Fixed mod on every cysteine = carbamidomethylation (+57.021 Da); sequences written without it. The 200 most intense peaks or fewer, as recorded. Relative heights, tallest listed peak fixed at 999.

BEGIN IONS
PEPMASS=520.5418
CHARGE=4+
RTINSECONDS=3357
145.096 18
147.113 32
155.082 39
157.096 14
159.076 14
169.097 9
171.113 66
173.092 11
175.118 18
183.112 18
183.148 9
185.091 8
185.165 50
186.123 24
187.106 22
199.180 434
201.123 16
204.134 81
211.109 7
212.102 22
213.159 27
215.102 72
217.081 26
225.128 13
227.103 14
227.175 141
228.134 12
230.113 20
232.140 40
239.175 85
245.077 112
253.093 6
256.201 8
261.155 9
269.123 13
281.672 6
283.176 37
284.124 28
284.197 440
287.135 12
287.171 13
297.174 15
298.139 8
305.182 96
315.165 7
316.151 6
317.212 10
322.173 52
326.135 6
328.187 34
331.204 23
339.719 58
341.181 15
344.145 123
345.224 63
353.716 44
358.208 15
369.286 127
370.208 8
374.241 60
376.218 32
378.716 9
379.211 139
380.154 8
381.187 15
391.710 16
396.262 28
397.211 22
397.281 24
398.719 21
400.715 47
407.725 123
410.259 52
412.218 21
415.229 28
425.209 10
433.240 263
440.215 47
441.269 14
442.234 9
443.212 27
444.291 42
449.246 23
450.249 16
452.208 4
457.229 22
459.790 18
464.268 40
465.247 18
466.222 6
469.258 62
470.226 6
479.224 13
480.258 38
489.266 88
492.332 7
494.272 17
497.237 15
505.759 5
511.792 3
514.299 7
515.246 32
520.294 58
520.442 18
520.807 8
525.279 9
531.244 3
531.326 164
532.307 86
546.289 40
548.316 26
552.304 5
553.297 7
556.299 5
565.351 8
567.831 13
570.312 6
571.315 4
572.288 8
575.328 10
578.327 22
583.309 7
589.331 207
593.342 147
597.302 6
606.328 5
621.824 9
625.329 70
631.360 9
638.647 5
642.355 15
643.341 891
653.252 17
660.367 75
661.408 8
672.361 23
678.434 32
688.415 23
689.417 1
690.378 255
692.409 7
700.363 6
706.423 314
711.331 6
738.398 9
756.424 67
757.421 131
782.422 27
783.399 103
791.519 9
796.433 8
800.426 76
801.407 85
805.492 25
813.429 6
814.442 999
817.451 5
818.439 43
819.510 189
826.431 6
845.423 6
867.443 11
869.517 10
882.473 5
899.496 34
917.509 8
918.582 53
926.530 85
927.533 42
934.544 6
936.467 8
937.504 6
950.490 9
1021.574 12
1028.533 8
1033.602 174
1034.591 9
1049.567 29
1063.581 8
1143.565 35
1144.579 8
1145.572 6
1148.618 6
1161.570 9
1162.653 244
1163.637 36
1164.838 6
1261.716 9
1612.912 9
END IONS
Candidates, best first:
#1 KHDVLLIVDEVQTGVGATGK - 99%
Mods: none
Chemical formula: C91H155N25O30
Theoretical neutral mass: 2078.1372 Da
Mass error: +0.4 ppm
Bonds covered: 17 of 19
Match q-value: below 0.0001
Species: Sordaria macrospora
Measured neutral mass: 2078.138 Da
Order not fixed by the main ion series: K1-D3
Explained peaks: y1 147.113; y2 204.134; y3 305.182; y4 376.218; y5 433.240; y6 532.307; y7 589.331; y8 690.378; y9 818.439; y10 917.509; y12 1161.570; b3 381.187; b4 480.258; b5 593.342; b5²⁺ 297.174; b6 706.423; b6²⁺ 353.716; b7 819.510; b7²⁺ 410.259; b8 918.582; b8²⁺ 459.790; b9 1033.602; b10 1162.653; b11 1261.716; b11²⁺ 631.360; y2-H2O 186.123; y2-NH3 187.106; y3-H2O 287.171; y4-H2O 358.208; y5-H2O 415.229; y6-H2O 514.299; y8-H2O 672.361; y9-H2O 800.426; y9-NH3 801.407; y9-H2O²⁺ 400.715; y10-H2O 899.496; y11-H2O 1028.533; y12-H2O 1143.565; y12-H2O²⁺ 572.288; y13-H2O²⁺ 621.824; b5-H2O 575.328; b6-H2O 688.415; a6 678.434; internal GAT-H2O 212.102; internal VGA 228.134; internal GAT 230.113; internal QTG-H2O 269.123; internal QTG 287.135; internal TGVG 315.165; internal VDE-H2O 326.135; internal DVL 328.187; internal VDE 344.145; internal DVLL 441.269; internal VDEV 443.212; internal IVDE 457.229; internal HDVL 465.247; b6-H2O+i 689.417
Probable second peptide in the scan: LIGPESVIGR, 2+, precursor 520.81. Ions: y1 175.118; b2 227.175; y2 232.140; b3 284.197; y3 345.224; y4 444.291; y5 531.326; y6 660.367; y7 757.421; y8 814.442

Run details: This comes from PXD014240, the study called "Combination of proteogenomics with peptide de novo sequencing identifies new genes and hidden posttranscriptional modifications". The sample comes from Sordaria macrospora. Conditions of this sample: strain: R19027 (wild type); genotype: wild type; genome: PRJNA391581; material: mycelium; time: 7 days; medium: BMM liquid medium; method: trypsin digestion, pH 8. Proteolysis: trypsin.